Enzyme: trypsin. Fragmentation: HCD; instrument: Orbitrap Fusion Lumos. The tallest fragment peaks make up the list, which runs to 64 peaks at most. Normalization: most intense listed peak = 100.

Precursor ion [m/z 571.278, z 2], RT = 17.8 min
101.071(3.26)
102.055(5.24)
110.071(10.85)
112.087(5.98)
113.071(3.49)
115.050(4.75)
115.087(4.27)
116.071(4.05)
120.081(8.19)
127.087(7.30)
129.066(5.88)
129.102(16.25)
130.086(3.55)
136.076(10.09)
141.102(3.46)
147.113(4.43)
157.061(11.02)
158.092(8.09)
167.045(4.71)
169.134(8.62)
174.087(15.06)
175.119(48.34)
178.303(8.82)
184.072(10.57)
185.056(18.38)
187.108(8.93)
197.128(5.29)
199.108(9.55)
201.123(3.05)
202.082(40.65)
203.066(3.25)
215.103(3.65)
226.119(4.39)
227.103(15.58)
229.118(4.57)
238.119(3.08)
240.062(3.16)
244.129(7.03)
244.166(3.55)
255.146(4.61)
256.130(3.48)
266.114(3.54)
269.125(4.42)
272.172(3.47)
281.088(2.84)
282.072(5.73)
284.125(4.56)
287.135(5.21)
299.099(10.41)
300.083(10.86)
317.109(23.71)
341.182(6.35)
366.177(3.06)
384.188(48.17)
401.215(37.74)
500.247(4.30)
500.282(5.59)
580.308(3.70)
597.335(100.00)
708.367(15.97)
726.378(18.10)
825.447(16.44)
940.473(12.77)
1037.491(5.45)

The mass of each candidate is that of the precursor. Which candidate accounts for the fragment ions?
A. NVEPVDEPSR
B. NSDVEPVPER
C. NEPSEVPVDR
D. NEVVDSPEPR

Candidate B.

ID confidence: near certain, 99%
Fragment assignments:
597.335 y5
175.119 y1
384.188 y3-NH3
202.082 b2
401.215 y3
317.109 b3
185.056 b2-NH3
726.378 y6
825.447 y7
708.367 y6-H2O
227.103 internal-EP
174.087 a2
940.473 y8
300.083 b3-NH3
184.072 b2-H2O
299.099 b3-H2O
199.108 internal-EP-CO
187.108 internal-DV-CO
169.134 internal-PV-CO
158.092 y1-NH3
112.087 imm R-NH3
500.282 y4
197.128 internal-PV
102.055 imm E
287.135 y2-NH3
229.118 internal-VE
580.308 y5-NH3
215.103 internal-DV
203.066 internal-SD
201.123 internal-VE-CO